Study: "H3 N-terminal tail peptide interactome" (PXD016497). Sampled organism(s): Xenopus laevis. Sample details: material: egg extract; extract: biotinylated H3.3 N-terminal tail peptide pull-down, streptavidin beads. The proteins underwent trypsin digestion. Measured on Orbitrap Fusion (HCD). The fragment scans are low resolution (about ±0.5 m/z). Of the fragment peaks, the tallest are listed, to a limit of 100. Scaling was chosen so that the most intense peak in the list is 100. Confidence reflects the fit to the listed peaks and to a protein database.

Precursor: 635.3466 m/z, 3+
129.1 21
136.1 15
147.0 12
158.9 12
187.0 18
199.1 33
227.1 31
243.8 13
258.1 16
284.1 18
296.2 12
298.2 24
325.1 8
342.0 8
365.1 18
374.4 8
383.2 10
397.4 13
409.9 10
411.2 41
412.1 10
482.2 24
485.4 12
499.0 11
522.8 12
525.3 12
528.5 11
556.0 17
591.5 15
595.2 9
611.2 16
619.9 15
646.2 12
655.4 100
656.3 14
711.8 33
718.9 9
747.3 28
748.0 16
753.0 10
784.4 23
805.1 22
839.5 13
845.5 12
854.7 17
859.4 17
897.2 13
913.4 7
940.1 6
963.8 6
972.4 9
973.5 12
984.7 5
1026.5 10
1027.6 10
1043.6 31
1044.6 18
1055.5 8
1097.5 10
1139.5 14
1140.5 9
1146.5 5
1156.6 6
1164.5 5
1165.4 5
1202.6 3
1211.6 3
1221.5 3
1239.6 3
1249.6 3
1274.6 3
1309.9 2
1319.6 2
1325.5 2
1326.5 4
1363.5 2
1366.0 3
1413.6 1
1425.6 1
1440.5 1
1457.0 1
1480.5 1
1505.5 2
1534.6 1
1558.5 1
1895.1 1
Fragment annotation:
- y1+, 147.0
- y2+, 284.1
- y3+, 397.4
- y3++, 199.1
- y9++, 556.0
- y10++, 619.9
- y11++, 655.4
- y12++, 711.8
- y13++, 747.3
- y14++, 805.1
- y16++, 897.2
- b3+, 296.2
- b4+, 411.2
- b5+, 482.2
- b6+, 595.2
- b6++, 298.2
- y1-H2O+, 129.1
- y10-NH3+, 1221.5
- a4+, 383.2
- y13+++ or y8++, 499.0
- b4+ iso1, 412.1
Peptide matches:
1) [-17.0265]-QLADALAQLSIRDELHK, 0.99
PTMs: cyclisation to pyroglutamate on the N-terminus
Elemental formula: C83H138N24O27
Backbone bonds with an ion: 10 of 16
Precursor neutral mass: 1903.018 Da